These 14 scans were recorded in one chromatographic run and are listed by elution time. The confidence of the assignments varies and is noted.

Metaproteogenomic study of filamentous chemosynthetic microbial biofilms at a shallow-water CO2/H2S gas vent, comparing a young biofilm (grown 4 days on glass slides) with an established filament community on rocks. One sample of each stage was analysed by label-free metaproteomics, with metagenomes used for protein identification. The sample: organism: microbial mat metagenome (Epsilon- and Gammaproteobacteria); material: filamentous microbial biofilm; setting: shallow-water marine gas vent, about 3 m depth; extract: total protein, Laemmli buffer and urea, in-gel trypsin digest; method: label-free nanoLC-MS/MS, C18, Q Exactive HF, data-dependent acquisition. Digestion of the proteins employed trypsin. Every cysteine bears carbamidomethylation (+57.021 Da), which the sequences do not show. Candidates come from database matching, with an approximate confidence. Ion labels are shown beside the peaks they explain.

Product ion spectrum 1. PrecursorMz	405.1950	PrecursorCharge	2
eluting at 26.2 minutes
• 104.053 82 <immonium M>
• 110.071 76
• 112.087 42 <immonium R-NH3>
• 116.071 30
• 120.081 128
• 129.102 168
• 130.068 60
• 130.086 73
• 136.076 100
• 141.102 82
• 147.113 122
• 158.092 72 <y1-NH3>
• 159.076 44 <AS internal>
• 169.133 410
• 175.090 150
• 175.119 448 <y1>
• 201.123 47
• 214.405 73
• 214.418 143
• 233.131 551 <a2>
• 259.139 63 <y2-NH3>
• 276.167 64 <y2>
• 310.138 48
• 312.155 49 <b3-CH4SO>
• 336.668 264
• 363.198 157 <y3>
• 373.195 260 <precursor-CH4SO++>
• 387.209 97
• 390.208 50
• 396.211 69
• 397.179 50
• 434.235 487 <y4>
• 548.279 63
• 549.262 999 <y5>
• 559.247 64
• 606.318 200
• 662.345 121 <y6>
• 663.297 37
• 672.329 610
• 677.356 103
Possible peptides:
- M(+15.99)IDASTR | secure
Theoretical neutral mass: 808.3749 Da | Error: +0.7 ppm | Order taken from the database: none

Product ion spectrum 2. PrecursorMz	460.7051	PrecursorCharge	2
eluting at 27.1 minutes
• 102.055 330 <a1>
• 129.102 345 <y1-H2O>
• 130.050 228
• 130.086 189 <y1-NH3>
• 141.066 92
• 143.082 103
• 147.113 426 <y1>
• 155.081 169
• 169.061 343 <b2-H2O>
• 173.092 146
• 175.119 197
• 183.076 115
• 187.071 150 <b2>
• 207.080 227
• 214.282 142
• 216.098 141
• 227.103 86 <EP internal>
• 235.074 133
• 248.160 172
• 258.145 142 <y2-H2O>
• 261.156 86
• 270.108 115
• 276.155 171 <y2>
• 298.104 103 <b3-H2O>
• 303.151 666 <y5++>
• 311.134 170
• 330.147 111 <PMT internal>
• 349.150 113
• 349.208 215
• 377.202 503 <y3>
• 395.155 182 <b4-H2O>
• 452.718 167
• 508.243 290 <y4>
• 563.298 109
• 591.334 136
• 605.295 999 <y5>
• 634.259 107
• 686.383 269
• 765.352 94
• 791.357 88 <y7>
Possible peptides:
- EGEPMTEK | secure
Theoretical neutral mass: 919.3957 Da | Error: -0.1 ppm | Order taken from the database: none

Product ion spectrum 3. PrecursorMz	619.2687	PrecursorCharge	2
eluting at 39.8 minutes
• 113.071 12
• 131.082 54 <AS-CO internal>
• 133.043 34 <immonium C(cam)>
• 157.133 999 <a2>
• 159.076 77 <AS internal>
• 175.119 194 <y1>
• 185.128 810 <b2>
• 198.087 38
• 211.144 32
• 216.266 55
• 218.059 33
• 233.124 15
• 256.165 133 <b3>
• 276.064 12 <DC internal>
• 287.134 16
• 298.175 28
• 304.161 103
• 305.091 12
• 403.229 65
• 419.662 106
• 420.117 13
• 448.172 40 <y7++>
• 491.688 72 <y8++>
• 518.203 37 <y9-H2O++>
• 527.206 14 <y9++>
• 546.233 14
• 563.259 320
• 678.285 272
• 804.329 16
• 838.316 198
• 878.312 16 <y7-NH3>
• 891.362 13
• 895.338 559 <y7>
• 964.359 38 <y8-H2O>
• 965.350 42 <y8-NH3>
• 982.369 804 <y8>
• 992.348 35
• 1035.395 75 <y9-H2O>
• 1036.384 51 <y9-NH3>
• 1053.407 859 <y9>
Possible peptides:
- ALASM(+15.99)SDCNPR | uncertain

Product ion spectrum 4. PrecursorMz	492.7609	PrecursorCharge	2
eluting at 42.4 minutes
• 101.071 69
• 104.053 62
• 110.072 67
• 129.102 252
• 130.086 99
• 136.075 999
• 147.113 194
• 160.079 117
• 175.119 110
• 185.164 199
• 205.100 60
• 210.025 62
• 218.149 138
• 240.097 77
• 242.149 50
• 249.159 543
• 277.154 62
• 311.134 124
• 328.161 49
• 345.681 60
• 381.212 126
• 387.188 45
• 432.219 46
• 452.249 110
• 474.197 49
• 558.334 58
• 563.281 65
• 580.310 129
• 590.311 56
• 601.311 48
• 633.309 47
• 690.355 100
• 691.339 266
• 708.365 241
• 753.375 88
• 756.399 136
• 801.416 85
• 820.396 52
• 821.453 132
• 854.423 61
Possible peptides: unidentified

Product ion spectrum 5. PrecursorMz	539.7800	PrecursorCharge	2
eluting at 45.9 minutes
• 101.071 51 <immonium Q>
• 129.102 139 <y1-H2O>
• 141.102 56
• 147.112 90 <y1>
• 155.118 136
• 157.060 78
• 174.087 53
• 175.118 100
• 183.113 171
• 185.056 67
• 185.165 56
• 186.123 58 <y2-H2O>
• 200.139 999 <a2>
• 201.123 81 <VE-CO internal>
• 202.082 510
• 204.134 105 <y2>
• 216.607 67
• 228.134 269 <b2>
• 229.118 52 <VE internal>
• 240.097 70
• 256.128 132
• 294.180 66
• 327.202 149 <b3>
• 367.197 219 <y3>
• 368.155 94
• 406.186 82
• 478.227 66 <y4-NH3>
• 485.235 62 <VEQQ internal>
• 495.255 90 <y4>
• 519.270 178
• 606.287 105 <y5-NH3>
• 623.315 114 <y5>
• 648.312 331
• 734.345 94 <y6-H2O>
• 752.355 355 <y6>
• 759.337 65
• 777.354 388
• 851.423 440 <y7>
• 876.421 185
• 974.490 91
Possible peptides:
- NLVEQQYGK | secure
Theoretical neutral mass: 1077.5455 Da | Error: -0.0 ppm | Order taken from the database: N1-L2
Probably co-isolated: SNVEELCAR, charge 2, m/z 539.25; its peaks: y1 175.12, b2 202.08, y3 406.19, y4 519.27, y5 648.31, y6 777.35, y7 876.42

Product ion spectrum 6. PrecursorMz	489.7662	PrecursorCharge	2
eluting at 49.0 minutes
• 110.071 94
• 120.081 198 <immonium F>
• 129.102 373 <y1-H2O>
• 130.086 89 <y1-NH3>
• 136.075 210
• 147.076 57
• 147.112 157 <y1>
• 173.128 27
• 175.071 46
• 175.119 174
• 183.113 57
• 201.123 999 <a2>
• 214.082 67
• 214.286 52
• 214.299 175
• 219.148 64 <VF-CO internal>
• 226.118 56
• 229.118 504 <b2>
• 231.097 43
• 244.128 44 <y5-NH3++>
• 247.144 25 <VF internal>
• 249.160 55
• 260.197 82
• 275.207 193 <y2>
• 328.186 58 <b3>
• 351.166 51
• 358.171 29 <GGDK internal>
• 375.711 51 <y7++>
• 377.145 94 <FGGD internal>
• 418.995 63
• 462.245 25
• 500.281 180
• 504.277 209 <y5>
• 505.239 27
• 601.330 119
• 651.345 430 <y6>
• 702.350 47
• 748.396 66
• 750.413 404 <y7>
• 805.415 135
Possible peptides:
- DIVFGGDKK | probable
Theoretical neutral mass: 977.5182 Da | Error: -0.4 ppm | Order taken from the database: D1-I2, G5-D7

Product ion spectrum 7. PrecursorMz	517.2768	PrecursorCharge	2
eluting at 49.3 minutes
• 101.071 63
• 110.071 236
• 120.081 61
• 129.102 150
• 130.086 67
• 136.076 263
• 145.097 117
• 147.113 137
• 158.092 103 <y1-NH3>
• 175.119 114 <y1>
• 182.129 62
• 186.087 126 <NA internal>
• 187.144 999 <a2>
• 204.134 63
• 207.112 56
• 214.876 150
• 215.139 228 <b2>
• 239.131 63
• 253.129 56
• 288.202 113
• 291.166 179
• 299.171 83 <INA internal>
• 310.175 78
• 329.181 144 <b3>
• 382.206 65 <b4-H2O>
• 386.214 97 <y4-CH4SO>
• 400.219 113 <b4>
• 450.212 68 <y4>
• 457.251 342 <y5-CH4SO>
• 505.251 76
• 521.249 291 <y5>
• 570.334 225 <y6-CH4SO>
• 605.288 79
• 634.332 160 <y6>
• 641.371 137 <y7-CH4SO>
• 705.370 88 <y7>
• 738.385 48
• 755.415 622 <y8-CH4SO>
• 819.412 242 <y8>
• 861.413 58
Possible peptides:
- TINAIAAGM(+15.99)R | secure
Theoretical neutral mass: 1032.5386 Da | Error: +0.4 ppm | Order taken from the database: T1-I2, A7-M9

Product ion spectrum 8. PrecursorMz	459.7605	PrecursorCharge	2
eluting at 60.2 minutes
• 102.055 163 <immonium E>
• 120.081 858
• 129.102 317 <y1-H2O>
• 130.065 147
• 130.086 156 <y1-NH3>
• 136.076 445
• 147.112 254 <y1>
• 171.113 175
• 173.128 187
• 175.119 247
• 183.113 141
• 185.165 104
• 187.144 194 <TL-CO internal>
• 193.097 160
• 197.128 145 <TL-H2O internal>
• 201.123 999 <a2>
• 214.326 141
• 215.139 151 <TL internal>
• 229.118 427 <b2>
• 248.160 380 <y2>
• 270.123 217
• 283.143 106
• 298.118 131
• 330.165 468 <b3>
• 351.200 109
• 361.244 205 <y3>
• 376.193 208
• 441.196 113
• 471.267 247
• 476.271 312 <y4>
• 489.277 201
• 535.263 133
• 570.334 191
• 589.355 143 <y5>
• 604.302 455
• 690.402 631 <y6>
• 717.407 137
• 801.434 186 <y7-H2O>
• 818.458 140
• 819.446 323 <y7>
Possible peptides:
- VETLDITK | secure
Theoretical neutral mass: 917.5070 Da | Error: -0.6 ppm | Order taken from the database: none

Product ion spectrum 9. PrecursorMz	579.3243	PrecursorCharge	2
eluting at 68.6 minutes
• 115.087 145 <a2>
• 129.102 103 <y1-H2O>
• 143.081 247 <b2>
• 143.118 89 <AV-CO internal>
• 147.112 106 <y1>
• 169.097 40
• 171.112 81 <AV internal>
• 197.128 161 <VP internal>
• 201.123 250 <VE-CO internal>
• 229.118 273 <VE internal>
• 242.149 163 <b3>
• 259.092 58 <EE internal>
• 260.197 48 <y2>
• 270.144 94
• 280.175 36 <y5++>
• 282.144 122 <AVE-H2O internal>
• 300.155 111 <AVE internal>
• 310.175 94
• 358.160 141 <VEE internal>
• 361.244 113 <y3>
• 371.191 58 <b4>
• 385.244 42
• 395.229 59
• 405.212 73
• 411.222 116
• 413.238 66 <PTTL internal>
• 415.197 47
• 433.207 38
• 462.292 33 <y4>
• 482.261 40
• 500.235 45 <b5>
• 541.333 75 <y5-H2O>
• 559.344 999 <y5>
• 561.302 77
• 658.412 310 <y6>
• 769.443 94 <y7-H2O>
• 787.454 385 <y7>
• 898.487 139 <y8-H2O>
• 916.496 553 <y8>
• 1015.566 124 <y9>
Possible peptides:
- AAVEEVPTTLK | secure
Theoretical neutral mass: 1156.6340 Da | Error: +0.1 ppm | Order taken from the database: none

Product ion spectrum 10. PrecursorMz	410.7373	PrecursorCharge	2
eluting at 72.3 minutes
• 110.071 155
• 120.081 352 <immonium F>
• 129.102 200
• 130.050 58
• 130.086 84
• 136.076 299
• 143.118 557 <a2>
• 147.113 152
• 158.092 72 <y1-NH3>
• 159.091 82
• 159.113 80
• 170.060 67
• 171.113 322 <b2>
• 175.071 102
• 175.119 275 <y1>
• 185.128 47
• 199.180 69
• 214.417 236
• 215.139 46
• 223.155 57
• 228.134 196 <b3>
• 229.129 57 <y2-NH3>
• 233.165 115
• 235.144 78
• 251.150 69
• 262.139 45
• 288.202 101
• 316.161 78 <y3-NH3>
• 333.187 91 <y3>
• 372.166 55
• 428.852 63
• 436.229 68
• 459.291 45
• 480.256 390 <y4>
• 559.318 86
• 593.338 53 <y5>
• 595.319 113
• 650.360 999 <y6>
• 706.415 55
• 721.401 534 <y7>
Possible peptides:
- VAGLFSAR | probable
Theoretical neutral mass: 819.4603 Da | Error: -0.3 ppm | Order taken from the database: S6-A7

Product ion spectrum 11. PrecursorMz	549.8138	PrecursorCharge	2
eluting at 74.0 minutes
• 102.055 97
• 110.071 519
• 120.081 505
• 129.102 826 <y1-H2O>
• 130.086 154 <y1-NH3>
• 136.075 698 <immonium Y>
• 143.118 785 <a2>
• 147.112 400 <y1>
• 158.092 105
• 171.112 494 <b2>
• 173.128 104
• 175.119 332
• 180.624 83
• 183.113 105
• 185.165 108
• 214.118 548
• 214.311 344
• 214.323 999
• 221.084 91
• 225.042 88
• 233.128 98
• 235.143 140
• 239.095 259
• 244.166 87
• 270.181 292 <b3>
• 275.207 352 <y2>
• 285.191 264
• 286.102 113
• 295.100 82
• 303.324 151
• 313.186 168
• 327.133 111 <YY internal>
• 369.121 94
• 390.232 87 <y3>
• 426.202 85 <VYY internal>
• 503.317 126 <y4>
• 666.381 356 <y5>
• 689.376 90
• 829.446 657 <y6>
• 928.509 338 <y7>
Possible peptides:
- GLVYYLDKK | secure
Theoretical neutral mass: 1097.6121 Da | Error: +0.9 ppm | Order taken from the database: G1-L2

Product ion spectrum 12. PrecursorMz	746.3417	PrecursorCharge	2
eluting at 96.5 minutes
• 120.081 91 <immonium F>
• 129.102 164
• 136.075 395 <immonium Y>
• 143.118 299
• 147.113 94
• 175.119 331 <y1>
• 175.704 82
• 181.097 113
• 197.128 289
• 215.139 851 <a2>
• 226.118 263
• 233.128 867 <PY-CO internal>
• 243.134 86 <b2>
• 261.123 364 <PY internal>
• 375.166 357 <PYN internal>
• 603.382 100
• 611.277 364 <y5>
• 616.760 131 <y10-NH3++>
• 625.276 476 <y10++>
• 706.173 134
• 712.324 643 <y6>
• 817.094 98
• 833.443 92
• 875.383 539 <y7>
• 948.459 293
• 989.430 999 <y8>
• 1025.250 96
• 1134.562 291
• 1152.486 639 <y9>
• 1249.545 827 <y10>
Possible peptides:
- EIPYNYTSFSDR | secure
Theoretical neutral mass: 1490.6678 Da | Error: +0.7 ppm | Order taken from the database: E1-I2, S8-D11

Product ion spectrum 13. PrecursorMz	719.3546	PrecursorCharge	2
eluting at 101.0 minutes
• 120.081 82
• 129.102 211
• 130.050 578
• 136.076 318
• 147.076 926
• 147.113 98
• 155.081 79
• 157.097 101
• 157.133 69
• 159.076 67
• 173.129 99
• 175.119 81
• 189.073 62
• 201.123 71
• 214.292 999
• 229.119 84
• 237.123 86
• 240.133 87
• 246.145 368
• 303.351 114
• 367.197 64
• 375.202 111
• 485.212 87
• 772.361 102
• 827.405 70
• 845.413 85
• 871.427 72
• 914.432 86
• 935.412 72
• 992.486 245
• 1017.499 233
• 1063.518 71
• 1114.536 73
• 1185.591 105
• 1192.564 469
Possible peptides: unassigned

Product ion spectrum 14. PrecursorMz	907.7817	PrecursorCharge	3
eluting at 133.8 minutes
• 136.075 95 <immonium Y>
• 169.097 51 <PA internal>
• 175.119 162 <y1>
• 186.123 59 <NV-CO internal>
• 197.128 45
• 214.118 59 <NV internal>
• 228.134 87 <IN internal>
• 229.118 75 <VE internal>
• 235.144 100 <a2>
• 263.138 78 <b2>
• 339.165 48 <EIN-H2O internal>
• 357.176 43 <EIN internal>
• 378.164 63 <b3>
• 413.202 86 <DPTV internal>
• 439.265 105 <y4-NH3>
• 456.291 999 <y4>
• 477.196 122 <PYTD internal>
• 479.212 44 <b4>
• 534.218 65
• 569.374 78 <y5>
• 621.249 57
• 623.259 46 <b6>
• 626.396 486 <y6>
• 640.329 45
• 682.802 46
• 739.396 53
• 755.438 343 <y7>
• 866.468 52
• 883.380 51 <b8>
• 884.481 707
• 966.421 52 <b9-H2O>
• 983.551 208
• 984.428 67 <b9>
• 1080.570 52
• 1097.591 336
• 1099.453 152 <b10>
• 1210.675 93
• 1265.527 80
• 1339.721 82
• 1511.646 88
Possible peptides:
- VYDTSGPYTDPTVEINVDEGIPAIR | secure
Theoretical neutral mass: 2720.3181 Da | Error: +1.9 ppm | Order taken from the database: V1-Y2, S5-G6, P7-Y8, P11-D18, P22-I24